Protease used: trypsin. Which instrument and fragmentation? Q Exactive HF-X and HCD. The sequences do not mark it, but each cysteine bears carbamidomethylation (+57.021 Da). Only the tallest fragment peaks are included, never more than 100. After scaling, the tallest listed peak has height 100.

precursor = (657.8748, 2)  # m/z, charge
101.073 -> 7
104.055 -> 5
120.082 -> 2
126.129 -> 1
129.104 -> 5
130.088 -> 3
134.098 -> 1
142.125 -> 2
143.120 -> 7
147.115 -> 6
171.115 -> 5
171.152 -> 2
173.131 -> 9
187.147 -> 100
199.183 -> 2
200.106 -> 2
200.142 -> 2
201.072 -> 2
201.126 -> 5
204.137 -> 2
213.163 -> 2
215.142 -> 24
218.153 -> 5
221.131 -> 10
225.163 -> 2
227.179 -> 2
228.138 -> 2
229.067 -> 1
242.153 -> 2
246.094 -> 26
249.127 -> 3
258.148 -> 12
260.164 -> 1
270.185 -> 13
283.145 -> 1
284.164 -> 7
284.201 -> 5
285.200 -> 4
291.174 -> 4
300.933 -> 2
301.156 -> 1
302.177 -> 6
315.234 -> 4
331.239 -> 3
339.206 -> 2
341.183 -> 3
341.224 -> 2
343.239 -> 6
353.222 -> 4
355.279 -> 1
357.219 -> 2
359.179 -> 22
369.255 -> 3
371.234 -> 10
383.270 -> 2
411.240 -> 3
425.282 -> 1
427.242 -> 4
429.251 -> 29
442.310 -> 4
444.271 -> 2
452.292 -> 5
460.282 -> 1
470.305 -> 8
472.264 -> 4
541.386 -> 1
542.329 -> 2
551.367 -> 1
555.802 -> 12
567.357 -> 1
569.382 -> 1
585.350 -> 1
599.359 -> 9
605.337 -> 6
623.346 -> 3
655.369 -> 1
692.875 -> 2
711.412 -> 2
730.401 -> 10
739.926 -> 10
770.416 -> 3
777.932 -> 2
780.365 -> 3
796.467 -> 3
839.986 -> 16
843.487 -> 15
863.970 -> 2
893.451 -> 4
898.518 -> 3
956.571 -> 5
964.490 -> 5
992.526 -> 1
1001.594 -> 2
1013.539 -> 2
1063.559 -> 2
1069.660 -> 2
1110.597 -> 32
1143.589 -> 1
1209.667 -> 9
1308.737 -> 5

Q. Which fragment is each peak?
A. 104.055 -> M immonium | 129.104 -> y1-H2O+ | 130.088 -> y1-NH3+ | 147.115 -> y1+ | 204.137 -> y2+ | 229.067 -> b2-NH3+ | 246.094 -> b2+ | 258.148 -> y3-NH3+ | 283.145 -> internal PGAG | 339.206 -> internal LPGA | 341.224 -> internal NLI | 359.179 -> b3+ | 429.251 -> y5+ | 444.271 -> a4+ | 472.264 -> b4+ | 585.350 -> b5+ | 599.359 -> y7+ | 730.401 -> y8+ | 843.487 -> y9+ | 956.571 -> y10+ | 1069.660 -> y11+

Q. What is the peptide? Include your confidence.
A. MNLILMGLPGAGK
Confidence: 99%